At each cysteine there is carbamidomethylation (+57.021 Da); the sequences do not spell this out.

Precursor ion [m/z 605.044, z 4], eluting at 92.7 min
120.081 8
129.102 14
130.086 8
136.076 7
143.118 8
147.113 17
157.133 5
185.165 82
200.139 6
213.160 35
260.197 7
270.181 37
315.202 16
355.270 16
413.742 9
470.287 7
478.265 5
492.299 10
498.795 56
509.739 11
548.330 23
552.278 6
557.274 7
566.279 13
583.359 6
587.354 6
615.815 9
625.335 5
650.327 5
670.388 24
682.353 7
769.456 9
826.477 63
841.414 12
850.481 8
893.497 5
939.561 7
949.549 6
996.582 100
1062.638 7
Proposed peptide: TEALNHHNTLVCSVTDFYPAK
Posterior probability: 90%
Theoretical neutral mass: 2416.1481 Da | Matched intensity: 20% | Backbone bonds with an ion: 8 of 20 | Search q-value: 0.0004 | Residues the ladder does not order: T1-T9, C12-V14, T15-D16, P19-A20
Fragment assignments: imm F (120.081), y_1-H2O (129.102), y_1-NH3 (130.086), imm Y (136.076), y_1 (147.113), y_2-H2O (200.139), y_3 (315.202), y_4 (478.265), b_9++ (509.739), b_10-H2O++ (557.274), b_10++ (566.279), b_11++ (615.815), y_5 (625.335), y_7 (841.414)

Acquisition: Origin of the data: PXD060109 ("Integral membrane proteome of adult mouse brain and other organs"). The sample was sourced from Mus musculus. enzyme=trypsin.